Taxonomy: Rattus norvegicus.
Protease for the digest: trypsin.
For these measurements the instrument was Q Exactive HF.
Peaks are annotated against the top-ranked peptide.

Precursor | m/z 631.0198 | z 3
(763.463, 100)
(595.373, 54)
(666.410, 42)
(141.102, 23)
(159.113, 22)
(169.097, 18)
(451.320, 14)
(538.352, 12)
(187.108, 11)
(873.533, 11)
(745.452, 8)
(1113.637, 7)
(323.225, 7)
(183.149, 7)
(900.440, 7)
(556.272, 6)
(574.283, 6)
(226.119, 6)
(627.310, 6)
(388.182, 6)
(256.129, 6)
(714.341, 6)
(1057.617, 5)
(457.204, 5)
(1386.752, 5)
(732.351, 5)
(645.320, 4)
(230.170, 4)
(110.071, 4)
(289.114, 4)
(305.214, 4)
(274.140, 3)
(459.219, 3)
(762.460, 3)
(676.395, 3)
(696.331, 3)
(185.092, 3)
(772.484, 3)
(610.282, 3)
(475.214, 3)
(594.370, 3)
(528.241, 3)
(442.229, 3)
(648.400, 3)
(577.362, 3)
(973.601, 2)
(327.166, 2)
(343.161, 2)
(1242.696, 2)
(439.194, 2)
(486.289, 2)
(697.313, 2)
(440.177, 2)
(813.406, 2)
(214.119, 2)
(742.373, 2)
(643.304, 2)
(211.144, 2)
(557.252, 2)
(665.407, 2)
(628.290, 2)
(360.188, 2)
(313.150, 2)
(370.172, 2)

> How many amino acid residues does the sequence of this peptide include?
Length: 17 residues.

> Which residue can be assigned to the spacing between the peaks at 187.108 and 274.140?
The distance between the peaks is 87.032, which fits the residue mass of serine (S), 87.032.

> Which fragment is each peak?
- y1 +K(+304.21), 451.320
- y2 +S, 538.352
- y3 +G, 595.373
- y4 +A, 666.410
- y5 +P, 763.463
- y7 +PI, 973.601
- b2 +SV, 187.108
- b3 +S, 274.140
- b5 +SN, 475.214
- b6 +V, 574.283
- b7 +A, 645.320
- b8 +S, 732.351
- y3-H2O, 577.362
- y4-H2O, 648.400
- y5-H2O, 745.452
- b2-H2O, 169.097
- b3-H2O, 256.129
- b4-H2O, 343.161
- b5-H2O, 457.204
- b6-H2O, 556.272
- b6-NH3, 557.252
- b7-H2O, 627.310
- b7-NH3, 628.290
- b8-H2O, 714.341
- b9-H2O, 813.406
- b10-H2O, 900.440
- a2, 159.113
- int. PI-CO, 183.149
- int. SP, 185.092
- int. PI, 211.144
- int. NV, 214.119
- int. PAG, 226.119
- int. SSN, 289.114
- int. PAGS, 313.150
- int. VSSN, 388.182
- whole tag, 305.214

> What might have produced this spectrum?
1. SVSSNVASVSPIPAGSK(+304.21), probability 0.99

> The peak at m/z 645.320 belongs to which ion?
The m/z 645.320 peak is b7, meaning the first 7 residues (SVSSNVA), charge 1+.